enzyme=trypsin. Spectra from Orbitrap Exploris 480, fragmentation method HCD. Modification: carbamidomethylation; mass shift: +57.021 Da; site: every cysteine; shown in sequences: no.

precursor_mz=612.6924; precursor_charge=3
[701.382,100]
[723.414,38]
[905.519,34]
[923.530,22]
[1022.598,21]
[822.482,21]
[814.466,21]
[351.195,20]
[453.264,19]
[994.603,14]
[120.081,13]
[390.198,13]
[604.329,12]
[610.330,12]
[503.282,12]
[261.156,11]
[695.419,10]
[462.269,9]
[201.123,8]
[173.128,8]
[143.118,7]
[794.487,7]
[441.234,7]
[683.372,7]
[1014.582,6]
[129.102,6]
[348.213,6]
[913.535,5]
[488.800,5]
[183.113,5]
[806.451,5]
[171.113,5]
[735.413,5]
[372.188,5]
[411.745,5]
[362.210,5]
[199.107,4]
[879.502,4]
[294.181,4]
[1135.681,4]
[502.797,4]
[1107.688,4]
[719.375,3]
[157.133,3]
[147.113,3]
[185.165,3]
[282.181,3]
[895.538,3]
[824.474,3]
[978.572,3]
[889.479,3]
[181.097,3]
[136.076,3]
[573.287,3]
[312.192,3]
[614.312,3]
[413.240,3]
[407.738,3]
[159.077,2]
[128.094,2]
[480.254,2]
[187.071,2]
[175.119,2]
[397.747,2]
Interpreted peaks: 147.113 y1; 261.156 y3; 390.198 y4; 503.282 y5; 604.329 y6; 701.382 y7; 351.195 y7++; 814.466 y8; 407.738 y8++; 913.535 y9; 1014.582 y10; 171.113 b2; 610.330 b6; 723.414 b7; 362.210 b7++; 822.482 b8; 411.745 b8++; 923.530 b9; 462.269 b9++; 1022.598 b10; 1135.681 b11; 129.102 y1-H2O; 372.188 y4-H2O; 683.372 y7-H2O; 824.474 y16-H2O++; 905.519 b9-H2O; 453.264 b9-H2O++; 502.797 b10-H2O++; 143.118 a2; 695.419 a7; 794.487 a8; 895.538 a9; 994.603 a10; 1107.688 a11; 159.077 internal EG-CO; 173.128 internal VT-CO; 181.097 internal PT-H2O; 183.113 internal VT-H2O; 187.071 internal EG; 199.107 internal PT; 201.123 internal VT; 282.181 internal PAI; 294.181 internal LPT-H2O; 312.192 internal LPT; 441.234 internal PTLE
Candidates:
  GIDRPAIVTVLPTLEGGK, very strong
PTMs: none
Chemical formula: C82H142N22O25
Intensity explained: 88%
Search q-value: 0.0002
Order taken from the database: G1-I2, D3-A6